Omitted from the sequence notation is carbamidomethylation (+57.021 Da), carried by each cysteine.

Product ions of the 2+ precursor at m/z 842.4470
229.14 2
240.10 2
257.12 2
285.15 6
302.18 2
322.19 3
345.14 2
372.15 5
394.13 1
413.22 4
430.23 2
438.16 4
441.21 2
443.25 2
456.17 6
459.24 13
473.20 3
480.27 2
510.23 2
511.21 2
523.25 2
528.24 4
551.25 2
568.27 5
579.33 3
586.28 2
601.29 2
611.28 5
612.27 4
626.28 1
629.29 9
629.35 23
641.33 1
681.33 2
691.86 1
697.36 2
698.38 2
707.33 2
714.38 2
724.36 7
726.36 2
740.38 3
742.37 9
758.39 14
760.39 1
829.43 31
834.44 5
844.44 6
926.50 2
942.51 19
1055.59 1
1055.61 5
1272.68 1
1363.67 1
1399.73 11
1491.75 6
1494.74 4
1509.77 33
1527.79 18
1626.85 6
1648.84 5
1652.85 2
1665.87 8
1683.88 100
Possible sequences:
#1 GVQQDTILAEGLHFR (prob. 0.99)
Modifications: none
Mass error: +3.2 ppm
Matched intensity: 81%
Bond coverage: 13 of 14
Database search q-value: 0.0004
Protein match: Prohibitin-2 (PHB2, Q99623)
Protein positions: 57-71
Observed mass: 1682.879 Da
Order taken from the database: G11-L12
Ion assignments: b3 = 285.15, y2 = 322.19, int QDT = 345.14, int QQD = 372.15, b4 = 413.22, int DTIL = 443.25, y3 = 459.24, int QQDT = 473.20, b5-H2O = 510.23, b5-NH3 = 511.21, b5 = 528.24, a6 = 601.29, b6-H2O = 611.28, b6-NH3 = 612.27, b6 = 629.29, y5 = 629.35, y12-NH3 2+ = 691.86, a7 = 714.38, b7-H2O = 724.36, y6-H2O = 740.38, b7 = 742.37, y6 = 758.39, y7 = 829.43, b9 = 926.50, y8 = 942.51, y9 = 1055.61, y12 = 1399.73, b14-H2O = 1491.75, b14 = 1509.77, y13 = 1527.79, y14 = 1626.85, parent = 1683.88

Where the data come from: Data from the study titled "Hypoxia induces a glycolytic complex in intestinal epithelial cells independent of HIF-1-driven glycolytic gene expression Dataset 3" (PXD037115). In terms of species, the sample is from Homo sapiens. Recorded for this sample: strain: Caco-2; material: cells. Enzyme used for proteolysis: trypsin. Recorded on Q Exactive. Charge deconvolution was applied to those fragments whose charge was readable.